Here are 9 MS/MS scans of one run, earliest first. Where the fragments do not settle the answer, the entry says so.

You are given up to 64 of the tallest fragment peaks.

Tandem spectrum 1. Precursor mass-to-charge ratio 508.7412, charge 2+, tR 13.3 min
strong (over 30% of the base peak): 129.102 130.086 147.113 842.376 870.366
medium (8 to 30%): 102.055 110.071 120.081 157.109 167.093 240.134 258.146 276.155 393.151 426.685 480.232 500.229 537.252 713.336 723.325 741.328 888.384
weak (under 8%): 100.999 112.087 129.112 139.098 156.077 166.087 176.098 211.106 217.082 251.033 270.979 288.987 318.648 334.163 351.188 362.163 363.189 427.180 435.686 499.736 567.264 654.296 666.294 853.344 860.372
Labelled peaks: 147.113 -> y1, 276.155 -> y2, 363.189 -> y3, 537.252 -> y5, 666.294 -> y6, 860.372 -> y7, 351.188 -> b2, 480.232 -> b3, 567.264 -> b4, 654.296 -> b5, 741.328 -> b6, 870.366 -> b7, 435.686 -> b7++, 129.102 -> y1-H2O, 130.086 -> y1-NH3, 258.146 -> y2-H2O, 334.163 -> b2-NH3, 318.648 -> b5-H2O++, 723.325 -> b6-H2O, 362.163 -> b6-H2O++, 853.344 -> b7-NH3, 426.685 -> b7-H2O++, 427.180 -> b7-NH3++, 129.112 -> a1, 713.336 -> a6, 842.376 -> a7, 499.736 -> prec-H2O++, 500.229 -> prec-NH3++, 217.082 -> internal ES, 102.055 -> imm(E), 110.071 -> imm(H), 112.087 -> imm(R-NH3)
Peptide: RH[Carbamidomethyl]ESSSEK
Certainty: about even
Alternative assignments: [Carbamidomethyl]-RHESSSEK [less likely]
Positional isomers that this scan does not fully resolve.

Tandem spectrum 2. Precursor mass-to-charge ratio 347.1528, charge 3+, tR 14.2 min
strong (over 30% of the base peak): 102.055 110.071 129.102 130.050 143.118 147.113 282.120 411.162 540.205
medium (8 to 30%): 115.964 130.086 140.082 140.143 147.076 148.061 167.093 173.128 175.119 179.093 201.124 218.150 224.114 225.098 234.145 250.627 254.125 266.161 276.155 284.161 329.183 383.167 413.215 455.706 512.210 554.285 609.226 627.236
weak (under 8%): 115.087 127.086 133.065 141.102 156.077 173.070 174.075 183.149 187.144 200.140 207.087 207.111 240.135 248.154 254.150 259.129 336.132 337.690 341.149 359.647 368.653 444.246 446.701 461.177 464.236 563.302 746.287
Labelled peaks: 148.061 -> y1, 276.155 -> y2, 413.215 -> y3, 207.111 -> y3++, 250.627 -> y4++, 282.120 -> b2, 411.162 -> b3, 540.205 -> b4, 627.236 -> b5, 446.701 -> b7++, 130.050 -> y1-H2O, 259.129 -> y2-NH3, 609.226 -> b5-H2O, 746.287 -> b6-H2O, 254.125 -> a2, 383.167 -> a3, 512.210 -> a4, 341.149 -> prec-H2O+++, 102.055 -> imm(E), 110.071 -> imm(H)
Peptide: [Carbamidomethyl]-SHEESHKE
Certainty: about even
Alternative assignments: SH[Carbamidomethyl]EESHKE [less likely]; SHE[Carbamidomethyl]ESHKE [less likely]
Positional isomers that this scan does not fully resolve.

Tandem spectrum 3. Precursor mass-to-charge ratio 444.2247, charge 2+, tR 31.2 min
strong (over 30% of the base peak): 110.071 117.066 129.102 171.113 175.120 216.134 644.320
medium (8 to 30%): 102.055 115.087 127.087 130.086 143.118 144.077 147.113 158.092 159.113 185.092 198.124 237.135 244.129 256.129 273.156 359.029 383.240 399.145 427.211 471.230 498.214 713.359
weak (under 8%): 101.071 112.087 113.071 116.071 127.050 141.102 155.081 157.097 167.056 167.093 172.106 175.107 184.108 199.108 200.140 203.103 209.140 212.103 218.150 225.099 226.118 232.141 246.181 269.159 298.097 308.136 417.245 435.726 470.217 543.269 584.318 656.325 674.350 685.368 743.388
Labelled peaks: 147.113 -> y1, 246.181 -> y2, 383.240 -> y3, 543.269 -> y4, 644.320 -> y5, 743.388 -> y6, 244.129 -> b2, 129.102 -> y1-H2O, 130.086 -> y1-NH3, 226.118 -> b2-H2O, 117.066 -> a1, 216.134 -> a2, 399.145 -> internal TC[Carbamidomethyl]H, 498.214 -> internal VTC[Carbamidomethyl]H, 110.071 -> imm(H)
Peptide: [Carbamidomethyl]-SVTC[Carbamidomethyl]HVK
Certainty: highly likely
Bond coverage: 6 of 6 | Order not shown by the fragments: none

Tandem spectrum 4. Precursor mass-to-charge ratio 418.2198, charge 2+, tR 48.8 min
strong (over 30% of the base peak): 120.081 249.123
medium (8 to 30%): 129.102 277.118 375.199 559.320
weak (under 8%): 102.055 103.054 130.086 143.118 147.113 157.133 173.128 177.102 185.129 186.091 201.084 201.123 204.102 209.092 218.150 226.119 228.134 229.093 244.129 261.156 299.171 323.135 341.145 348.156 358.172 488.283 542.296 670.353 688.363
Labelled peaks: 147.113 -> y1, 261.156 -> y2, 375.199 -> y3, 488.283 -> y4, 559.320 -> y5, 688.363 -> y6, 277.118 -> b2, 348.156 -> b3, 129.102 -> y1-H2O, 130.086 -> y1-NH3, 244.129 -> y2-NH3, 358.172 -> y3-NH3, 542.296 -> y5-NH3, 670.353 -> y6-H2O, 249.123 -> a2, 157.133 -> internal AL-CO, 185.129 -> internal AL, 228.134 -> internal LN, 229.093 -> internal NN, 299.171 -> internal ALN, 102.055 -> imm(E), 120.081 -> imm(F)
Peptide: FEALNNK
Certainty: almost certain
Bond coverage: 6 of 6 | Termini: one end was not made by the enzyme | Order not shown by the fragments: none

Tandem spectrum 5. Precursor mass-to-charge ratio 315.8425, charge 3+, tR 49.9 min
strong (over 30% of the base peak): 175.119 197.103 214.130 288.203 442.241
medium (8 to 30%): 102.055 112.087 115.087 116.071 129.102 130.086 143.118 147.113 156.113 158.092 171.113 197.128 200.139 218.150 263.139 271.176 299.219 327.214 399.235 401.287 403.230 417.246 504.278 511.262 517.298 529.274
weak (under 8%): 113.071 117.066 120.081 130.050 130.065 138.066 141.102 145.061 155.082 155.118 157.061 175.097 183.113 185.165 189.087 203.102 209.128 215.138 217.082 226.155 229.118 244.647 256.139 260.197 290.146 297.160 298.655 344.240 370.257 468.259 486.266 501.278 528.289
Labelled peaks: 175.119 -> y1, 288.203 -> y2, 417.246 -> y3, 209.128 -> y3++, 504.278 -> y4, 214.130 -> b2, 327.214 -> b3, 442.241 -> b4, 529.274 -> b5, 158.092 -> y1-NH3, 271.176 -> y2-NH3, 399.235 -> y3-H2O, 486.266 -> y4-H2O, 197.103 -> b2-NH3, 511.262 -> b5-H2O, 299.219 -> a3, 501.278 -> a5, 189.087 -> internal SE-CO, 217.082 -> internal SE, 229.118 -> internal LD, 102.055 -> imm(E), 112.087 -> imm(R-NH3)
Peptide: GRLDSELR
Certainty: highly likely
Bond coverage: 6 of 7 | Order not shown by the fragments: G1-R2

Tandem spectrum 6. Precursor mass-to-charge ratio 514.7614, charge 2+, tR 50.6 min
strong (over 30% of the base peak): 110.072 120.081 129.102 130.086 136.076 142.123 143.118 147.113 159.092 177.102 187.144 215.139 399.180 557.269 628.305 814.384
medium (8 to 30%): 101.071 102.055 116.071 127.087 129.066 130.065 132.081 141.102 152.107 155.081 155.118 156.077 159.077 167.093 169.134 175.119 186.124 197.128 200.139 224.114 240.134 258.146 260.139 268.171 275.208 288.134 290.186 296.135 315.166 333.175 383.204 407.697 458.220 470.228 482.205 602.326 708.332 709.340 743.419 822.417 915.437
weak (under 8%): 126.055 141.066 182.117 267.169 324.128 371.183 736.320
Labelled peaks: 147.113 -> y1, 333.175 -> y2, 557.269 -> y4, 628.305 -> y5, 814.384 -> y6, 407.697 -> y6++, 915.437 -> y7, 458.220 -> y7++, 215.139 -> b2, 129.102 -> y1-H2O, 130.086 -> y1-NH3, 315.166 -> y2-H2O, 399.180 -> y6-NH3++, 197.128 -> b2-H2O, 383.204 -> b3-H2O, 187.144 -> a2, 141.066 -> internal AS-H2O, 159.077 -> internal AS, 260.139 -> internal TW-CO, 288.134 -> internal TW, 296.135 -> internal ASH, 324.128 -> internal HE[Carbamidomethyl], 110.072 -> imm(H), 159.092 -> imm(W)
Peptide: LTWASHE[Carbamidomethyl]K
Certainty: more likely than not
Alternative assignments: LTWASH[Carbamidomethyl]EK [less likely]
Positional isomers that this scan does not fully resolve.

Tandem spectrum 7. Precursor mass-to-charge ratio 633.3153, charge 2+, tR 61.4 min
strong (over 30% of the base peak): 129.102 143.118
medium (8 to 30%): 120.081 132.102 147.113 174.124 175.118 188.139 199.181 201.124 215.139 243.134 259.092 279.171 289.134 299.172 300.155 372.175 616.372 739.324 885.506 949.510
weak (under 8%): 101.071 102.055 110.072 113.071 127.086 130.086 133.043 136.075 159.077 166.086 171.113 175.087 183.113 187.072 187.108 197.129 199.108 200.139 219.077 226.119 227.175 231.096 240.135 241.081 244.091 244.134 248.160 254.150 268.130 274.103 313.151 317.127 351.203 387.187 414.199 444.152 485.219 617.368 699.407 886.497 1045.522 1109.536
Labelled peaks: 147.113 -> y1, 248.160 -> y2, 616.372 -> y6, 949.510 -> y9, 1109.536 -> y10, 317.127 -> b2, 130.086 -> y1-NH3, 699.407 -> y7-CH4SO, 885.506 -> y9-CH4SO, 485.219 -> b4-H2O, 129.102 -> a1, 289.134 -> a2, 133.043 -> imm(C(cam))
Peptide: [Carbamidomethyl]-VC[Carbamidomethyl]SVM[Oxidation]PASITK
Certainty: more likely than not

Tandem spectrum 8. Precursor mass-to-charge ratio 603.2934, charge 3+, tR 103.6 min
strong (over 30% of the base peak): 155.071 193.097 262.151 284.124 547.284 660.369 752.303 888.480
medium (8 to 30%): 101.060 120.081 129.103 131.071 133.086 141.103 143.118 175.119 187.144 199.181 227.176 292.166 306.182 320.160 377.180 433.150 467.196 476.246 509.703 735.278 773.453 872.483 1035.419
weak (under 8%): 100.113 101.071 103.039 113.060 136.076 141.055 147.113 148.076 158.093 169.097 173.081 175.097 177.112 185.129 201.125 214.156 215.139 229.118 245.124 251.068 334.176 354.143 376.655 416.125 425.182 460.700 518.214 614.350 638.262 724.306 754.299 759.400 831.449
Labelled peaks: 175.119 -> y1, 262.151 -> y2, 377.180 -> y3, 476.246 -> y4, 547.284 -> y5, 660.369 -> y6, 773.453 -> y7, 888.480 -> y8, 320.160 -> b2, 467.196 -> b3, 638.262 -> b5, 752.303 -> b6, 1035.419 -> b9, 158.093 -> y1-NH3, 245.124 -> y2-NH3, 735.278 -> b6-NH3, 193.097 -> a1, 292.166 -> a2, 724.306 -> a6, 141.103 -> internal PA-CO, 169.097 -> internal PA, 185.129 -> internal LA, 199.181 -> internal LL-CO, 201.125 -> internal DL-CO, 227.176 -> internal LL, 229.118 -> internal DL, 284.124 -> internal PAD, 433.150 -> internal M[Oxidation]GNN, 136.076 -> imm(Y)
Peptide: [Carbamidomethyl]-YVM[Oxidation]GNNPADLLAVDSR
Certainty: more likely than not

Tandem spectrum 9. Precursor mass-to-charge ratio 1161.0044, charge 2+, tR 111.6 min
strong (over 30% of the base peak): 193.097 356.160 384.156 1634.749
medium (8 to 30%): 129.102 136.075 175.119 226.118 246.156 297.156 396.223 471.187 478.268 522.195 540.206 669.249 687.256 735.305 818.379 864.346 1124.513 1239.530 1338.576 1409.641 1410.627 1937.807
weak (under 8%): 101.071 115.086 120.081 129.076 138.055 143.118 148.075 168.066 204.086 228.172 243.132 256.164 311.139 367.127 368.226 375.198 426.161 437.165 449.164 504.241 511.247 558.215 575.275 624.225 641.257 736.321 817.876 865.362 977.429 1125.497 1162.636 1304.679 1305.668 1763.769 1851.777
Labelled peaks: 175.119 -> y1, 246.156 -> y2, 375.198 -> y3, 504.241 -> y4, 575.275 -> y5, 735.305 -> y6, 864.346 -> y7, 977.429 -> y8, 1124.513 -> y9, 1239.530 -> y10, 1338.576 -> y11, 1409.641 -> y12, 1634.749 -> y14, 817.876 -> y14++, 1763.769 -> y15, 384.156 -> b2, 471.187 -> b3, 558.215 -> b4, 687.256 -> b5, 540.206 -> b4-H2O, 669.249 -> b5-H2O, 193.097 -> a1, 356.160 -> a2, 226.118 -> internal PQ, 243.132 -> internal LE, 297.156 -> internal PQA, 396.223 -> internal PQAV, 511.247 -> internal PQAVD, 101.071 -> imm(Q), 120.081 -> imm(F), 136.075 -> imm(Y), 818.379 -> y14++ 13C
Peptide: [Carbamidomethyl]-YYSSEPQAVDFLEC[Carbamidomethyl]AEEAR
Certainty: more likely than not

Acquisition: Sample origin: Homo sapiens. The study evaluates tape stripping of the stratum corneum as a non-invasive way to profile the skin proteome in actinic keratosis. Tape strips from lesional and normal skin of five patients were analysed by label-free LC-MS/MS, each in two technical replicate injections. Experimental condition: material: skin stratum corneum (tape strip); clinical group: actinic keratosis lesion. Protein digestion was performed with trypsin. Instrument: Q Exactive; fragmentation: HCD.